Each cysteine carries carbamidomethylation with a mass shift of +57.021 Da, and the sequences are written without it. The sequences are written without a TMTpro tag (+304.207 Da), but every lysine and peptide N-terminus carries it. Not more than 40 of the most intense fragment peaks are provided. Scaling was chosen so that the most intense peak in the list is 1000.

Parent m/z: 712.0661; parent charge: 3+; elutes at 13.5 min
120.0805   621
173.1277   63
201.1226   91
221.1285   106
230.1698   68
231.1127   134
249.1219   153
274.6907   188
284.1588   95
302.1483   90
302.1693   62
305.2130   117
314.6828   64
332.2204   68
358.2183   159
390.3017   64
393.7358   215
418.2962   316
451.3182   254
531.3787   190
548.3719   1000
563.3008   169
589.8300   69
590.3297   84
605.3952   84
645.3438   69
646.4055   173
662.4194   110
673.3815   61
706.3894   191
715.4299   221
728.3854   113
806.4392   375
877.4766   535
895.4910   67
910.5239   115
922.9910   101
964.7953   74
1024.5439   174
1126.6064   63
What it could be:
- IIDCAFTVTFNPK, probability 99%
Chemical formula: C86[13C]14H158N18[15N]4O26S | Calculated monoisotopic mass: 2133.1789 Da | Precursor mass error: -1.2 ppm | Bond coverage: 10 of 12 | Protein: Methionine aminopeptidase 2 (METAP2, P50579) | Species: Homo sapiens | Measured neutral mass: 2133.176 Da
Peak assignments:
120.0805   621 immonium F
173.1277   63 int TV-CO
201.1226   91 int TV
221.1285   106 int FT-CO
230.1698   68 ?
231.1127   134 int FT-H2O
249.1219   153 int FT
274.6907   188 y(2)²⁺
284.1588   95 int TVT-H2O
302.1483   90 ?
302.1693   62 int TVT
305.2130   117 intact tag
314.6828   64 ?
332.2204   68 ?
358.2183   159 ?
390.3017   64 a(1)
393.7358   215 ?
418.2962   316 b(1)
451.3182   254 y(1)
531.3787   190 b(2)
548.3719   1000 y(2)
563.3008   169 ?
589.8300   69 ?
590.3297   84 ?
605.3952   84 ?
645.3438   69 ?
646.4055   173 b(3)
662.4194   110 y(3)
673.3815   61 ?
706.3894   191 prec-NH3³⁺
715.4299   221 ?
728.3854   113 ?
806.4392   375 b(4)
877.4766   535 b(5)
895.4910   67 ?
910.5239   115 y(5)
922.9910   101 ?
964.7953   74 ?
1024.5439   174 b(6)
1126.6064   63 ?

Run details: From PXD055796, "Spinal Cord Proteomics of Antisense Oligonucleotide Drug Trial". Origin (species): Homo sapiens. Conditions of this sample: run type: fraction series; material: spinal cord tissue; extract: high-pH reversed-phase peptide fraction; fraction: 28. Digestion enzyme: trypsin. Instrument = Orbitrap Astral; fragmentation = HCD.